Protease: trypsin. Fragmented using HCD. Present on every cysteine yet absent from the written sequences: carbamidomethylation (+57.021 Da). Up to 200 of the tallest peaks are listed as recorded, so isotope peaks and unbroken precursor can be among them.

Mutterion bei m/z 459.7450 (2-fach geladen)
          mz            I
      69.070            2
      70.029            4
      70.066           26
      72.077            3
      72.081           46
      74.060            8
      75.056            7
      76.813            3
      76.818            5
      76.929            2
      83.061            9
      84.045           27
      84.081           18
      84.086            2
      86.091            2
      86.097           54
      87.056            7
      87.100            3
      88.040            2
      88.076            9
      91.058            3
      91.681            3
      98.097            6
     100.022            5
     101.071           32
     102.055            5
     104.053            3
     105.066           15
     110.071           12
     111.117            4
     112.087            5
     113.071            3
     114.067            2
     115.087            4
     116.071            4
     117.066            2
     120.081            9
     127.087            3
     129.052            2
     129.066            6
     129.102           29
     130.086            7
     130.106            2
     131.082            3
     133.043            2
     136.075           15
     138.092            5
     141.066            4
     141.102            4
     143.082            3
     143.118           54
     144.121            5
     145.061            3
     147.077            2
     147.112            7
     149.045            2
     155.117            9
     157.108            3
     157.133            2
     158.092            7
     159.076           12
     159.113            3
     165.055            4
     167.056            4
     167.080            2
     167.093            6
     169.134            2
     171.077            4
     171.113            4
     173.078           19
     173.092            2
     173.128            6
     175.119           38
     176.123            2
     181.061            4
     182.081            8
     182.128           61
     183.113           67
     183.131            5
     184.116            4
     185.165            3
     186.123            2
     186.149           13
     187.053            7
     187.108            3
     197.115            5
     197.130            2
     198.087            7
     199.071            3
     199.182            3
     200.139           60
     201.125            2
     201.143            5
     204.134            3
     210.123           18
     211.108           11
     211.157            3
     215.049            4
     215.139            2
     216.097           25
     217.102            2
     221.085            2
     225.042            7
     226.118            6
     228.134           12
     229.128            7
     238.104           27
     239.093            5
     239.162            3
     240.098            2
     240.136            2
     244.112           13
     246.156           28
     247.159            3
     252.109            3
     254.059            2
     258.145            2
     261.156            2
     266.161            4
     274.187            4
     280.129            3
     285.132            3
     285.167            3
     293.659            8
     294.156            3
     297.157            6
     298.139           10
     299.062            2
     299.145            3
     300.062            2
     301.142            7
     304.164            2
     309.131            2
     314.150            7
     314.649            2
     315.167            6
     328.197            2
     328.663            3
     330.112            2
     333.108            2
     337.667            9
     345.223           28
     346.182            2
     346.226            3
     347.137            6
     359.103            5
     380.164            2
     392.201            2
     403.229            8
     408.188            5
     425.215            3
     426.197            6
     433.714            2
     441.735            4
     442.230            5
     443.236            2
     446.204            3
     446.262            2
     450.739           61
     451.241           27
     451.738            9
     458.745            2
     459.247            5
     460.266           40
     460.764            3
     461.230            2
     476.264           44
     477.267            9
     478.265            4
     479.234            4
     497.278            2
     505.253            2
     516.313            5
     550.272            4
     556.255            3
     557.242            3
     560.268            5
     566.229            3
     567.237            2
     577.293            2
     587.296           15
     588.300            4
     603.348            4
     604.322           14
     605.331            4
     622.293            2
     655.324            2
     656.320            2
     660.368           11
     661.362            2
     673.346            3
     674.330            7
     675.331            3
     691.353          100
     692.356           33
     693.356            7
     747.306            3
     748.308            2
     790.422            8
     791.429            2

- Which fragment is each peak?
  m/z 175.119: y1+
m/z 246.156: y2+
m/z 345.223: y3+
m/z 476.264: y4+
m/z 604.322: y5+
m/z 691.353: y6+
m/z 346.182: y6++
m/z 790.422: y7+
m/z 228.134: b2+
m/z 315.167: b3+
m/z 157.108: y1-H2O+
m/z 158.092: y1-NH3+
m/z 229.128: y2-NH3+
m/z 328.197: y3-NH3+
m/z 587.296: y5-NH3+
m/z 673.346: y6-H2O+
m/z 674.330: y6-NH3+
m/z 337.667: y6-NH3++
m/z 210.123: b2-H2O+
m/z 211.108: b2-NH3+
m/z 297.157: b3-H2O+
m/z 298.139: b3-NH3+
m/z 425.215: b4-H2O+
m/z 426.197: b4-NH3+
m/z 556.255: b5-H2O+
m/z 557.242: b5-NH3+
m/z 655.324: b6-H2O+
m/z 101.071: a1+
m/z 200.139: a2+
m/z 450.739: precursor-H2O++
m/z 143.118: int. VA-CO
m/z 159.113: int. VS-CO
m/z 171.113: int. VA
m/z 187.108: int. VS
m/z 198.087: int. SQ-H2O
m/z 216.097: int. SQ
m/z 347.137: int. SQM
m/z 446.204: int. VSQM
m/z 72.081: imm V
m/z 84.045: imm Q-NH3
m/z 104.053: imm M
m/z 112.087: imm R-NH3
m/z 144.121: int. VA-CO 13C
m/z 176.123: y1+ 13C
m/z 201.143: a2+ 13C
m/z 217.102: int. SQ 13C
m/z 247.159: y2+ 13C
m/z 299.145: b3-NH3+ 13C
m/z 346.226: y3+ 13C
m/z 451.241: precursor-H2O++ 13C
m/z 477.267: y4+ 13C
m/z 588.300: y5-NH3+ 13C
m/z 605.331: y5+ 13C
m/z 675.331: y6-NH3+ 13C
m/z 692.356: y6+ 13C
m/z 693.356: y6+ 13C2
m/z 791.429: y7+ 13C

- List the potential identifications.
  1. QVSQMVAR | secure